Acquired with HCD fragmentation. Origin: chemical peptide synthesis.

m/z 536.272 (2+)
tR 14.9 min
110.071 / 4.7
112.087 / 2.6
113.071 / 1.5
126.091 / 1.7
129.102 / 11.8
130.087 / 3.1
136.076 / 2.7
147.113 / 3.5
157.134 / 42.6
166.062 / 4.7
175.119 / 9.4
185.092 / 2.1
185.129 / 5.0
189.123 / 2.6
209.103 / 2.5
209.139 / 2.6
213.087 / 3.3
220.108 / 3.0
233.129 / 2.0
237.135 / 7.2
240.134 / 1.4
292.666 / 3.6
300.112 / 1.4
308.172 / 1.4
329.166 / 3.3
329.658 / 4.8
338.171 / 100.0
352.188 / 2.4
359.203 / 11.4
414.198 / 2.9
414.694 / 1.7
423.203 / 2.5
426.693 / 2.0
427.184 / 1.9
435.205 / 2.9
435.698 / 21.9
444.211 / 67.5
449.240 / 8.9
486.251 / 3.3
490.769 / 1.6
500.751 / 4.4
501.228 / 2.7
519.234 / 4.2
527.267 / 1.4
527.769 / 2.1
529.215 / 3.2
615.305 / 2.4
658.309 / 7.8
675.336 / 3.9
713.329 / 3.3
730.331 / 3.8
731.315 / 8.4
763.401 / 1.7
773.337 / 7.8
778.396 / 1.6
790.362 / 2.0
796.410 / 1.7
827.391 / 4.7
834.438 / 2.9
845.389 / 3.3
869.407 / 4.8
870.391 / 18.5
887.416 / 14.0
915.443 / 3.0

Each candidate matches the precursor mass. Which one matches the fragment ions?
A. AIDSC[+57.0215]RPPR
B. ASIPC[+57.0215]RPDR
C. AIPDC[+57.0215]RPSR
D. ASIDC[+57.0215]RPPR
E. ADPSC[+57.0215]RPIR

AIPDC[+57.0215]RPSR, option C.

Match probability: 0.98
Matched peaks:
- immonium R-NH3, 112.087
- a2, 157.134
- y1, 175.119
- PS internal, 185.092
- b2, 185.129
- PD internal, 213.087
- y5-H2O^2, 329.166
- y5-NH3^2, 329.658
- y5^2, 338.171
- y3, 359.203
- y7-H2O^2, 435.205
- y7-NH3^2, 435.698
- y7^2, 444.211
- y8^2, 500.751
- precursor-H2O^2, 527.267
- PDC[+57.0215]R internal, 529.215
- y5-NH3, 658.309
- y5, 675.336
- y6-NH3, 773.337
- y6, 790.362
- y7-H2O, 869.407
- y7-NH3, 870.391
- y7, 887.416